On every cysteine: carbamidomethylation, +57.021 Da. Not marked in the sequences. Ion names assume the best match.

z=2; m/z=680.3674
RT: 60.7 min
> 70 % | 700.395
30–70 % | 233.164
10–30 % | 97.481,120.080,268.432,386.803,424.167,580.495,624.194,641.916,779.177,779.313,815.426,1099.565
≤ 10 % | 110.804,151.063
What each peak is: 700.395 y6, 815.426 y7 +D, 1099.565 y10 +ANV, 233.164 a2, 120.080 F immonium
Proposed peptides:
  FLANVDPVDTIR - 90%
Modified residues: none
Molecular formula: C61H98N16O19
Calculated mass: 1358.7194 Da
Precursor error: +0.6 ppm
Cleavages seen: 3 of 11
Measured neutral mass: 1358.720 Da

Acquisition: Source species: Paramecium tetraurelia. The study asks how the Paramecium PiggyMac (Pgm) domesticated transposase and its PgmL partners are targeted during programmed DNA elimination. Proximity labelling proteomes of Pgm and PgmL4a revealed condensin I subunits, and immunoprecipitations of a developmental condensin tested its physical links to the cleavage machinery. The peptides result from digestion with trypsin. Source instrument: timsTOF Pro 2.